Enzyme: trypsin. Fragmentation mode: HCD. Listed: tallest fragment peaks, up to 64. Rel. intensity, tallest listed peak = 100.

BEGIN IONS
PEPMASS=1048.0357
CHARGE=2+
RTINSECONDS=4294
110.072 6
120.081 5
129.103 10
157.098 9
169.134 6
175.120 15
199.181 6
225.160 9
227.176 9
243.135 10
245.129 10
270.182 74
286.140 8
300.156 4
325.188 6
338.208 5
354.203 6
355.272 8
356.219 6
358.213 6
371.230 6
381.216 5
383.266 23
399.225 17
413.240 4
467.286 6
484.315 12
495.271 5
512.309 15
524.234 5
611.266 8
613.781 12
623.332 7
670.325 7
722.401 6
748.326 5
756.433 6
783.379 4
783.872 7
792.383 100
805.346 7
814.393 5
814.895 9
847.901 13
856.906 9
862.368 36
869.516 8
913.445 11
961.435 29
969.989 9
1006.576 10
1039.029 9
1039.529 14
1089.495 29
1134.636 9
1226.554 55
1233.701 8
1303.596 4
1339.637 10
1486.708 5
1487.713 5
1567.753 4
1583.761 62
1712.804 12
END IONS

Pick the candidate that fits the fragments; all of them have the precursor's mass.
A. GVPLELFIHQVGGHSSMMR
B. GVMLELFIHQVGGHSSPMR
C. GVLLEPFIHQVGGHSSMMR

C, that is, GVLLEPFIHQVGGHSSMMR. How many b and y ions does each candidate match? 20 for A, 3 for B and 28 for C.

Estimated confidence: very strong
Fragment ions:
- 110.072: imm. H
- 120.081: imm. F
- 129.103: a2
- 157.098: b2
- 175.120: y1
- 199.181: internal LL-CO
- 227.176: internal LL
- 243.135: internal LE
- 245.129: internal PF
- 270.182: b3
- 338.208: internal LLE-H2O
- 355.272: a4
- 356.219: internal LLE
- 358.213: internal PFI
- 383.266: b4
- 484.315: a5
- 495.271: internal PFIH
- 512.309: b5
- 524.234: y4
- 611.266: y5
- 613.781: y11 2+
- 623.332: internal PFIHQ
- 670.325: y12 2+
- 722.401: internal PFIHQV
- 748.326: y6
- 756.433: b7
- 783.379: y14-H2O 2+
- 783.872: y14-NH3 2+
- 792.383: y14 2+
- 805.346: y7
- 847.901: y15-H2O 2+
- 856.906: y15 2+
- 862.368: y8
- 869.516: b8
- 913.445: y16 2+
- 961.435: y9
- 969.989: y17 2+
- 1006.576: b9
- 1039.029: parent-H2O 2+
- 1039.529: parent-NH3 2+
- 1089.495: y10
- 1134.636: b10
- 1226.554: y11
- 1233.701: b11
- 1339.637: y12
- 1486.708: y13
- 1487.713: y13 isotope
- 1583.761: y14
- 1712.804: y15